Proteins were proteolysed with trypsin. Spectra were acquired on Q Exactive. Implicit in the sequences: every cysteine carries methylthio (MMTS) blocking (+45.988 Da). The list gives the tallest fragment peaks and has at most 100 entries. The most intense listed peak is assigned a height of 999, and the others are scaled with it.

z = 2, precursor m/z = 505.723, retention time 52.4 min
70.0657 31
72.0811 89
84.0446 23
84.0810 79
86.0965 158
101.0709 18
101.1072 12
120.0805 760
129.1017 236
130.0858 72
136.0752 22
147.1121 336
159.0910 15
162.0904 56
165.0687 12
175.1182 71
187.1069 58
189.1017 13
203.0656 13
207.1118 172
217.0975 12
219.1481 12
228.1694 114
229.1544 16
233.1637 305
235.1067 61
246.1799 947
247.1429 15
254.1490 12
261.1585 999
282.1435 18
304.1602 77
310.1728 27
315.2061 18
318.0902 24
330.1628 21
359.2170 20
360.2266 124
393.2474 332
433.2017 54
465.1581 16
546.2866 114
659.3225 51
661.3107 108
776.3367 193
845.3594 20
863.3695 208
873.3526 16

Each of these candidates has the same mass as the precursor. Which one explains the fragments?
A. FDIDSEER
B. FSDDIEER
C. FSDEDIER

Answer: B (FSDDIEER). Totals of matched b and y ions: 4 for A, 9 for B and 6 for C.

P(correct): 99%
Peak identities: 84.0446: E-H2O immonium | 86.0965: L/I immonium | 120.0805: F immonium | 175.1182: y1 | 207.1118: a2 | 217.0975: b2-H2O | 235.1067: b2 | 304.1602: y2 | 318.0902: internal SDD | 433.2017: y3 | 465.1581: b4 | 546.2866: y4 | 661.3107: y5 | 776.3367: y6 | 845.3594: y7-H2O | 863.3695: y7